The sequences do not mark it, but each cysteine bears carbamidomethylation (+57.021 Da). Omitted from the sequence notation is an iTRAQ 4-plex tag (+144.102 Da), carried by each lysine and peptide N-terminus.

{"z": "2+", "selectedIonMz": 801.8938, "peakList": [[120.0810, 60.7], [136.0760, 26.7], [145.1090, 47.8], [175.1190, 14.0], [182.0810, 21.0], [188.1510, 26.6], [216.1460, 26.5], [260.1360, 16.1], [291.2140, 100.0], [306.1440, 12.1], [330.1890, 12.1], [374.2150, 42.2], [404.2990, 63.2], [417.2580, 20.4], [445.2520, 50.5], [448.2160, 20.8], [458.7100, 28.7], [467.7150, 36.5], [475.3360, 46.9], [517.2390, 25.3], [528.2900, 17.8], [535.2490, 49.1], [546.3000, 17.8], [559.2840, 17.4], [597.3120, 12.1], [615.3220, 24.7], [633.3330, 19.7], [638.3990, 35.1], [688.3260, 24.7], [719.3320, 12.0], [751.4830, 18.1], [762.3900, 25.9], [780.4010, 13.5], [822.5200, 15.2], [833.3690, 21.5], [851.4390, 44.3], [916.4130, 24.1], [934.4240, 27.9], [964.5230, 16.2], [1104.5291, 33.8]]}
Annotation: 120.0810 imm F, 136.0760 imm Y, 145.1090 whole tag, 182.0810 y1, 448.2160 b3, 517.2390 b4-H2O, 535.2490 b4, 719.3320 b6, 833.3690 b7, 916.4130 b8-H2O, 934.4240 b8, 1104.5291 b10
Leading candidate: SSESPSNTLGFVAY - secure, 99%
Modified residues: only the fixed ones | Chemical formula: C68[13C]3H107N16[15N]O25 | Calculated monoisotopic mass: 1601.7695 Da | Precursor error: +2.2 ppm | Explained intensity: 32% | Bonds covered: 7 of 13 | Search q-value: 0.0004 | Source protein: Glutamine synthetase (Glul, A0ABJ3FL53) | Protein's organism: Mus musculus | Precursor neutral mass: 1601.773 Da | Specificity: one end was not made by the enzyme | Order not shown by the fragments: S1-E3, P5-S6, L9-G10, F11-A13

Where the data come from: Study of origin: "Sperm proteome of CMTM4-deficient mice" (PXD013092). Organism: Mus musculus. Sample details: material: sperm; itraq mix: Cmtm4 knockout and wild type. Proteins were digested with trypsin. The spectra were recorded on Q Exactive.